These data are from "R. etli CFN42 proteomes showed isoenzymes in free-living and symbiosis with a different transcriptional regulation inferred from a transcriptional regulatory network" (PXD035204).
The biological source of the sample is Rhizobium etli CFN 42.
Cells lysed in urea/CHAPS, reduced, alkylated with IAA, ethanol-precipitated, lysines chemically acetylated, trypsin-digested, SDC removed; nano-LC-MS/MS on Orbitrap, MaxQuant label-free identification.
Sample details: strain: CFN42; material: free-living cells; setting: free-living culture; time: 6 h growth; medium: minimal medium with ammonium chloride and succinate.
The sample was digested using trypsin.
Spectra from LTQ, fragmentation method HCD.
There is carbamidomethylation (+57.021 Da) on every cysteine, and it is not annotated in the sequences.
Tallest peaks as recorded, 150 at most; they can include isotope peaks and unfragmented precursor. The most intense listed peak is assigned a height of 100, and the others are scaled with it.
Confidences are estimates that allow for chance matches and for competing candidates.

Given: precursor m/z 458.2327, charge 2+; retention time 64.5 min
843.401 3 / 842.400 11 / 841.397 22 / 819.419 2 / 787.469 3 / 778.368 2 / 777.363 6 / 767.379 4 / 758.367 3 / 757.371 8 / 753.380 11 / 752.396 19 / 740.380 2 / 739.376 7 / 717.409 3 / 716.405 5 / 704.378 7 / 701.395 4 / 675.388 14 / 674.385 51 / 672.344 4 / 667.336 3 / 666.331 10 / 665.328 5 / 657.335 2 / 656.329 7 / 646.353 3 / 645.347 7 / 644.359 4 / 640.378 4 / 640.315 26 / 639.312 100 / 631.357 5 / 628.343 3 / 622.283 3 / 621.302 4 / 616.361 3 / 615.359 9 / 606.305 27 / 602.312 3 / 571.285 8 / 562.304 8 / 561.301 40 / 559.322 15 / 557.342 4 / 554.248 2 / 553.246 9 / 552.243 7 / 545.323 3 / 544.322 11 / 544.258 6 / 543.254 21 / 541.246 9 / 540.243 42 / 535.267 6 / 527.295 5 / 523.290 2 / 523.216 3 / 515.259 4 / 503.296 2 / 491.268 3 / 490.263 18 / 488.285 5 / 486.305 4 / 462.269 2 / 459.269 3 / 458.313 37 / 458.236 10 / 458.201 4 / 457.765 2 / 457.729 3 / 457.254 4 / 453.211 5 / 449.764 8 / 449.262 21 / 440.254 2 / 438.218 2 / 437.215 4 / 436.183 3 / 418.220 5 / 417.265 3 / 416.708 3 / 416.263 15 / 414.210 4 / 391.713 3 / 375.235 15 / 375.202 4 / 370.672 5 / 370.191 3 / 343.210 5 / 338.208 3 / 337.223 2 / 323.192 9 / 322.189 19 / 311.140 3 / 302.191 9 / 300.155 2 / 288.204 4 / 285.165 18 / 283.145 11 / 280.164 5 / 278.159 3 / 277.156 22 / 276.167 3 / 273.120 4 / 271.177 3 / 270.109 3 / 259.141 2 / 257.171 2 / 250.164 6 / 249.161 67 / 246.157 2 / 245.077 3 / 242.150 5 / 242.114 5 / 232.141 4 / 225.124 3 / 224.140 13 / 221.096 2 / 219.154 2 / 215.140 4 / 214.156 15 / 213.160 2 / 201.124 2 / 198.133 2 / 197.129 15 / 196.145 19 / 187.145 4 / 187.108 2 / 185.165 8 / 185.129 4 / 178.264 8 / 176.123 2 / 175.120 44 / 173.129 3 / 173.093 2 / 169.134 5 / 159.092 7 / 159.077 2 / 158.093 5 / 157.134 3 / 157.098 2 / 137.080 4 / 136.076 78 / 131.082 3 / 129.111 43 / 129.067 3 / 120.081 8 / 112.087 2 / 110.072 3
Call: YLVSYDR (confidence 0.99)
Calculated mass: 914.4498 Da | Backbone bonds with an ion: 5 of 6 | From protein: beta-mannosidase (manB2, Q2K7F2) | Protein positions: 440-446 | Measured neutral mass: 914.451 Da | Order not fixed by the main ion series: Y5-D6
Annotation:
* 112.087 = imm. R-17
* 136.076 = imm. Y
* 137.080 = imm. Y 13C
* 158.093 = y1-17
* 175.120 = y1
* 176.123 = y1 13C
* 249.161 = a2
* 250.164 = a2 13C
* 273.120 = y2-17
* 277.156 = b2
* 278.159 = b2 13C
* 436.183 = y3-17
* 453.211 = y3
* 458.236 = p^2
* 523.216 = y4-17
* 540.243 = y4
* 541.246 = y4 13C
* 621.302 = y5-18
* 622.283 = y5-17
* 639.312 = y5
* 640.315 = y5 13C
* 752.396 = y6
Further peaks fit a co-eluting peptide: QIIADVTR (2+), giving b2 242.150, y2 276.167, y3 375.235, y4 490.263, y5 561.301, y6 674.385, y7 787.469